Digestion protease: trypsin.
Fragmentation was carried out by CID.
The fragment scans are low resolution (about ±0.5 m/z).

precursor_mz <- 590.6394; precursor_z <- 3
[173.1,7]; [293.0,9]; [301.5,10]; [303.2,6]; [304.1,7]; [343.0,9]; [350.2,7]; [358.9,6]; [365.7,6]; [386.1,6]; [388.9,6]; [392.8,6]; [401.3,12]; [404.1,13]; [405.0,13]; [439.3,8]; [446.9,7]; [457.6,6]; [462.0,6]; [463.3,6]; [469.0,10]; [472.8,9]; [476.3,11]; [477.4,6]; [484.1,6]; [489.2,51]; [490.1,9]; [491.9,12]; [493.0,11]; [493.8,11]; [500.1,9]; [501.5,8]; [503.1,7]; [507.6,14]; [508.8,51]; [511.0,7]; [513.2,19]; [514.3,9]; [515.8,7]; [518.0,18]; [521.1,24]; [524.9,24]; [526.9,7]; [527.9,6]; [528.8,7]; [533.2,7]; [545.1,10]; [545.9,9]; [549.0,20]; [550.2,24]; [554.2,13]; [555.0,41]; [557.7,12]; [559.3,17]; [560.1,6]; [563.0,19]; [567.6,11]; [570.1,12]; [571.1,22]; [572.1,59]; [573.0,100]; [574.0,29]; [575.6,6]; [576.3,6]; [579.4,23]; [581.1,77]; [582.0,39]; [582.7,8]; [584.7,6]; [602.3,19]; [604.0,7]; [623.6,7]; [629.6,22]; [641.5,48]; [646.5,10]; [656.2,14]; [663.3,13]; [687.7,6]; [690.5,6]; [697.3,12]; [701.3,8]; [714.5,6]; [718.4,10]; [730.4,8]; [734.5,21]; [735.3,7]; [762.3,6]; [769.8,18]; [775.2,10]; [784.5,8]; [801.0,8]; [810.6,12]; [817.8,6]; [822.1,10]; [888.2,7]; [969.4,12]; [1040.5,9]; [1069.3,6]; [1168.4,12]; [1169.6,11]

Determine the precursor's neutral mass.
1768.896 Da [(m/z − 1.00728) × 3].

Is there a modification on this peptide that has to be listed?
No, none.

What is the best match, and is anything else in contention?
ANDIVDDLLAQIDAAGR [secure, 99%]

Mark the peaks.
572.1 y11(2+) | 489.2 y5 | 641.5 b12(2+) | 521.1 b10(2+) | 629.6 y12(2+) | 734.5 b14(2+) | 602.3 y6 | 513.2 b5 | 769.8 b15(2+) | 401.3 y8(2+) | 1168.4 b11 | 969.4 b9 | 476.3 b9-H2O(2+) | 1040.5 b10 | 490.1 y5 13C | 730.4 y7 | 365.7 y7(2+) | 303.2 y3 | 457.6 y9(2+)

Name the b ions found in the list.
b5, b9, b10, b11, b12, b14 and b15.

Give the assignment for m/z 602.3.
The peak at m/z 602.3 is the ion y6, which here means the last 6 residues (IDAAGR), charge 1+.

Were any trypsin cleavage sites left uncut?
No, none.

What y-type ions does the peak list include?
y3, y5, y6, y7, y8, y9, y11 and y12.